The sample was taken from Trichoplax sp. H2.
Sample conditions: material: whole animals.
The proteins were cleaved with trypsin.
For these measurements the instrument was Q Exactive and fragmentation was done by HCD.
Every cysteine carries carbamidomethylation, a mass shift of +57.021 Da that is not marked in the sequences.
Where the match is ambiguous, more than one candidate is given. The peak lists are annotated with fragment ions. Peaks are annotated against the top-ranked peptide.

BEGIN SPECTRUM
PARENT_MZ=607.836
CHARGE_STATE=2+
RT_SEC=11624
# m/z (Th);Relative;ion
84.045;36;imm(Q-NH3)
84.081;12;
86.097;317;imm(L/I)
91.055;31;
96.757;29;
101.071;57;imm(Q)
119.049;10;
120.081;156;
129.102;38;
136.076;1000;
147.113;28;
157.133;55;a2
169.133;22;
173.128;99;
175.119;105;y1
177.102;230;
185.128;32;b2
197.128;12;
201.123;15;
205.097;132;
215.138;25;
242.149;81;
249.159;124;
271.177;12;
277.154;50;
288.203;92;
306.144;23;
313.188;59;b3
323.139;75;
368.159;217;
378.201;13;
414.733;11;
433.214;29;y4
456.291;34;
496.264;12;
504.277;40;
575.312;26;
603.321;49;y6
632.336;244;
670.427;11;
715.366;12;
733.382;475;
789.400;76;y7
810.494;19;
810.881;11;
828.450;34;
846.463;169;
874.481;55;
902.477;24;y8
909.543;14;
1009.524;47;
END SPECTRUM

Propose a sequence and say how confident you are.
1. IAQLWGLSGNR [0.99]
Likely also present: GFYLTGASELR [z=2] - 205.097 [b2], 288.203 [y2], 368.159 [b3], 504.277 [y4], 575.312 [y5], 632.336 [y6], 733.382 [y7], 846.463 [y8], 1009.524 [y9]